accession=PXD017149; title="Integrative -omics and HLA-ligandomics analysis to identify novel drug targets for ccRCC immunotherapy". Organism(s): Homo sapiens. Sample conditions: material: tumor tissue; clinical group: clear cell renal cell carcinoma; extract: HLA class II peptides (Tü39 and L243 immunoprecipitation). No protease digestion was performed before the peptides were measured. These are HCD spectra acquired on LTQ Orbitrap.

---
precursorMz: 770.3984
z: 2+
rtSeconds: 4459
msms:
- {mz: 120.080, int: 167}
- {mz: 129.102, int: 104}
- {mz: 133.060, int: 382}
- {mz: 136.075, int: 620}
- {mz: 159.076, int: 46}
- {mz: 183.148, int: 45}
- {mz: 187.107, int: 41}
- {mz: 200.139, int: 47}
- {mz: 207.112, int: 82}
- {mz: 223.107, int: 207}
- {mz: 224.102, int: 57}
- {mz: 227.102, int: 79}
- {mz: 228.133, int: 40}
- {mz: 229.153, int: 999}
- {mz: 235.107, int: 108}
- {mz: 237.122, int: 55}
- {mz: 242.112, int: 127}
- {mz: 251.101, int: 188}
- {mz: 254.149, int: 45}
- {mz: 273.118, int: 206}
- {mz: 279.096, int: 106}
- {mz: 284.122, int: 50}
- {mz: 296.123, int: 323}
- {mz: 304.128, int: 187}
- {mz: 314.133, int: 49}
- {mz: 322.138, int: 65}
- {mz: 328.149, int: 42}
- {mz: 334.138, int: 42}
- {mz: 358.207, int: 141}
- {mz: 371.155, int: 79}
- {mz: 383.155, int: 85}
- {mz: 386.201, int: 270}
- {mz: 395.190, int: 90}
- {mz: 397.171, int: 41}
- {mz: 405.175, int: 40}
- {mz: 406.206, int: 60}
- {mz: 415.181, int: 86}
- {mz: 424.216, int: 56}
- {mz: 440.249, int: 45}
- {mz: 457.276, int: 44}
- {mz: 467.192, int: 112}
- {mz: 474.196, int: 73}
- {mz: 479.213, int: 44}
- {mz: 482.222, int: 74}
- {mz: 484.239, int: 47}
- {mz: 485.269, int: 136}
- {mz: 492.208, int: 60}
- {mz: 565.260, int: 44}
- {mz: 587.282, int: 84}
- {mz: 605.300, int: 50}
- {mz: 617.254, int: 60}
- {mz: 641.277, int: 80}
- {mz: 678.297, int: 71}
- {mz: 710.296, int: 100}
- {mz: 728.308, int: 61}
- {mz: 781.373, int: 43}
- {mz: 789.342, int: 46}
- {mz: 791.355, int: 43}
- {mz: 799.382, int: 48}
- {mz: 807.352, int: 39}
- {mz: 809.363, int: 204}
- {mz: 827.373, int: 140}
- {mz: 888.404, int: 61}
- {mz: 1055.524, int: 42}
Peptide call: SANIVPETSPESVPI - probable, 90%
Elemental formula: C67H110N16O25
Explained intensity: 34%
Bond coverage: 5 of 14
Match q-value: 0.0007
From protein: Ferroportin (SLC40A1, Q9NP59)
Protein's organism: Homo sapiens
Measured neutral mass: 1538.782 Da
Residues whose order the peaks leave open: S1-A2, P6-V13, P14-I15
Explained peaks: b2 = 159.076 | y2 = 229.153 | b3 = 273.118 | internal-SPE-H2O = 296.123 | internal-SPE = 314.133 | internal-PET = 328.149 | a4 = 358.207 | b4 = 386.201 | internal-PETS = 415.181 | a5 = 457.276 | b5 = 485.269 | internal-PETSPE = 641.277 | y10 = 1055.524